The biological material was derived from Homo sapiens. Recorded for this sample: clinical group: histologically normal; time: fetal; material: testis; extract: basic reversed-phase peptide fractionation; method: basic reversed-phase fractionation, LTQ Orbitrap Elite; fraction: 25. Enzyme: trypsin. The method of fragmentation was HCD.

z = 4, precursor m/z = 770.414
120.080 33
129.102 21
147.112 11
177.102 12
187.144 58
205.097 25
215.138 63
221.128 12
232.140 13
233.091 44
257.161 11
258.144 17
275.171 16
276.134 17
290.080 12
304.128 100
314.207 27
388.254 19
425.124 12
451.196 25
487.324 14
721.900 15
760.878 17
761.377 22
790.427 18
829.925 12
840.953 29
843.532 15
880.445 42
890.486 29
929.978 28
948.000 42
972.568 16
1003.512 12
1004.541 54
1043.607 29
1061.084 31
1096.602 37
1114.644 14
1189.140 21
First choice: TLVVC[Carbamidomethyl]EGQALLDVTHSELTVTVRVPKGR via the M+1 peak (prob. 40%); TLVVC[Carbamidomethyl]EGQ[Deamidated]ALLDVTHSELTVTVRVPKGR (prob. 20%)
Neutral mass: 3077.627 Da (M+1 peak)
Interpreted peaks (best match): 232.140 (y(2)), 215.138 (b(2)), 314.207 (b(3)), 187.144 (a(2))